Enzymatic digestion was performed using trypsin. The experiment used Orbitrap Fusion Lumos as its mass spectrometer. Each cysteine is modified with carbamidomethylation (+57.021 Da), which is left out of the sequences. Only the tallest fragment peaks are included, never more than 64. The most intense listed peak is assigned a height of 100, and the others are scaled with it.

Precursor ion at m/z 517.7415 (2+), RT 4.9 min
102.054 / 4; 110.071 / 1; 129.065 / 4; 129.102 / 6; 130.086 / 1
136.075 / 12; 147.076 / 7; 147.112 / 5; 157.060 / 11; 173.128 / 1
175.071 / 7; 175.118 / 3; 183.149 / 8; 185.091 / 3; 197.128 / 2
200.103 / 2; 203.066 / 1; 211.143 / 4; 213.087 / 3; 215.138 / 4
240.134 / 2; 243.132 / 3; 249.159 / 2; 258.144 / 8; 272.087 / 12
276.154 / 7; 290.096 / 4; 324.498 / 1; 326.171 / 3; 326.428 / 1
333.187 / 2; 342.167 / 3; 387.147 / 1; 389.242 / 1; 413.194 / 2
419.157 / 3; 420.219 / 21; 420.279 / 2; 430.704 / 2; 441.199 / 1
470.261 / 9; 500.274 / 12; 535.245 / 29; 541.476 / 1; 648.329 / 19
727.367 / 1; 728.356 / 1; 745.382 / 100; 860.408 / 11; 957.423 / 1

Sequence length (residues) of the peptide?
10 residues in total.

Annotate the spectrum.
| m/z | ion |
|---|---|
| 175.12 | y1 |
| 333.19 | y3 |
| 420.22 | y4 |
| 535.25 | y5 |
| 648.33 | y6 |
| 745.38 | y7 |
| 860.41 | y8 |
| 430.70 | y8^2 |
| 175.07 | b2 |
| 290.10 | b3 |
| 387.15 | b4 |
| 727.37 | y7-18 |
| 728.36 | y7-17 |
| 157.06 | b2-18 |
| 272.09 | b3-18 |
| 147.08 | a2 |
| 183.15 | PL-28 internal |
| 185.09 | DP-28 internal |
| 203.07 | SD internal |
| 211.14 | PL internal |
| 213.09 | DP internal |
| 326.17 | DPL internal |
| 441.20 | DPLD internal |

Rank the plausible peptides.
SSDPLDSGTR [confident, 99%]

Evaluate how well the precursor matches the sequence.
Using the theoretical m/z of 517.7411, one obtains an error of +0.8 ppm.

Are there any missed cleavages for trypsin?
No missed sites.